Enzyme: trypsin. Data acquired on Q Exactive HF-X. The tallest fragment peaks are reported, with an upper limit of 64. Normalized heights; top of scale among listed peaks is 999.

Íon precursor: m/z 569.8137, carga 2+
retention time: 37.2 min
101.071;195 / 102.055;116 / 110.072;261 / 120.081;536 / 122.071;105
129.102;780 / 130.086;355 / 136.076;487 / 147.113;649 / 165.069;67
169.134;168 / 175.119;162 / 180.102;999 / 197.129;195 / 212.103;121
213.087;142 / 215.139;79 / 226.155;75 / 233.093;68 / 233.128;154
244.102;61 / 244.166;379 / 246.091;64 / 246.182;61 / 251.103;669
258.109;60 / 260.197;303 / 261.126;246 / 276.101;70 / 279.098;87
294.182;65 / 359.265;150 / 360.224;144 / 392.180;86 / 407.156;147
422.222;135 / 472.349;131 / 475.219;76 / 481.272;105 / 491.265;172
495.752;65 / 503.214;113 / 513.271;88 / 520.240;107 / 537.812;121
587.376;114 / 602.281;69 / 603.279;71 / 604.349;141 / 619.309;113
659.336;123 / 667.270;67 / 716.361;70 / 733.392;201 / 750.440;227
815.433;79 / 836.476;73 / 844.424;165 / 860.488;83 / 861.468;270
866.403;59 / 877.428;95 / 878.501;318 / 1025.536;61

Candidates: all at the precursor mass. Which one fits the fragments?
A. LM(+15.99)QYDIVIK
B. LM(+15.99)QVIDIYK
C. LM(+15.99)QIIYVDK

A (LM(+15.99)QYDIVIK).

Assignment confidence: confident
Peak annotations: {"y1-H2O+": 129.102, "y1+": 147.113, "imm Y": 136.076, "y1-NH3+": 130.086, "y7+": 878.501, "y2+": 260.197, "y7-NH3+": 861.468, "b2+": 261.126, "y6+": 750.440, "b2-CH4SO+": 197.129, "imm Q": 101.071, "y3+": 359.265, "int(QYD)": 407.156, "y4+": 472.349, "parent-CH4SO++": 537.812, "y5+": 587.376, "int(QYDI)": 520.240, "y8-CH4SO++": 481.272, "y8++": 513.271, "int(YDI)": 392.180, "y7-H2O+": 860.488, "b7-CH4SO+": 815.433, "b5-CH4SO+": 603.279, "b6-CH4SO+": 716.361, "b5+": 667.270, "y8+": 1025.536}